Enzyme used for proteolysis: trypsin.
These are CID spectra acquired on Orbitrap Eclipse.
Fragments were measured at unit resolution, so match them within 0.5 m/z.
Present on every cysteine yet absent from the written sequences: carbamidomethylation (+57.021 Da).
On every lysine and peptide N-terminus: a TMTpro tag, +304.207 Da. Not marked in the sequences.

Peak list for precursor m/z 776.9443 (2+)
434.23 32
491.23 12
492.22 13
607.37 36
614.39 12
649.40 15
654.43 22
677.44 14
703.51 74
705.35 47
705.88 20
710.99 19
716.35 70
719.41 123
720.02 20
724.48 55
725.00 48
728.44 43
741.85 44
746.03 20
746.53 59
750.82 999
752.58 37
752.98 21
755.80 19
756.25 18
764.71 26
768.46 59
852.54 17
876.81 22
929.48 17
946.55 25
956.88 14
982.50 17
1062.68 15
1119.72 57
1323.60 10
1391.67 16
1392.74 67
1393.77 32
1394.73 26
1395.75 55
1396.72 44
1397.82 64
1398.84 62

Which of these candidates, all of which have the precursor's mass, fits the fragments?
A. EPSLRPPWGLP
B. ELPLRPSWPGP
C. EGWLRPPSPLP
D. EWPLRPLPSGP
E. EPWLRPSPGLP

Chosen: C (EGWLRPPSPLP). Matches (b and y ions) = 3 for A, 3 for B, 10 for C, 3 for D and 3 for E.

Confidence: 0.99
Annotation:
ion	m/z
b1	434.23
y6	607.37
b10(2+)	719.41
y7-NH3	746.53
b5	946.55
y10	1119.72